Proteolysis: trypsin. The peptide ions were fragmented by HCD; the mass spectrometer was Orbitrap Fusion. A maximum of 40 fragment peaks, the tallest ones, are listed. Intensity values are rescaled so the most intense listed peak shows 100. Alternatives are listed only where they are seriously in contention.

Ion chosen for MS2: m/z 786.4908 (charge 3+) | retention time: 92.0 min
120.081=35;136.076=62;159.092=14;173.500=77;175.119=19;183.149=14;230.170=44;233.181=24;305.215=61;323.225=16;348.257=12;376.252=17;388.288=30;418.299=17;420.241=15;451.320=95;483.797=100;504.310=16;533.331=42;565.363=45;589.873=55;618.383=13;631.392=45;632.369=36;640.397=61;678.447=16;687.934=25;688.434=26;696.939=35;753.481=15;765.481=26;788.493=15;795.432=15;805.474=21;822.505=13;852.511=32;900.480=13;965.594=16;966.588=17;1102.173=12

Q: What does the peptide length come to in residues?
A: The peptide is 13 residues long.

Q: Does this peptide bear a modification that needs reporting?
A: Yes, the peptide carries a TMTpro tag on the N-terminus, a TMTpro tag on K1 and a TMTpro tag on K13.

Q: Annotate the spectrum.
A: {"cleaved tag": 305.215, "y1": 451.320, "b3++": 483.797, "b4++": 533.331, "y2": 565.363, "b5++": 589.873, "b6-H2O++": 631.392, "b6++": 640.397, "y3": 678.447, "b7-H2O++": 687.934, "b7-H2O++ isotope": 688.434, "b7++": 696.939, "b8++": 753.481, "y4": 765.481, "y5": 852.511, "y6": 965.594, "b3": 966.588}

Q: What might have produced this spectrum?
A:
1. [TMTpro]-K[TMTpro]NDVLTLLSSINK[TMTpro], probability 99%

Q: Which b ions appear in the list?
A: b3, b4, b5, b6, b7 and b8.

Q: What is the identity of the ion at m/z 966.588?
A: Peak m/z 966.588 -> b3: the first 3 residues (KND), charge 1+.

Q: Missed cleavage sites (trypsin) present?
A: The chain stayed uncut after K1, which makes 1.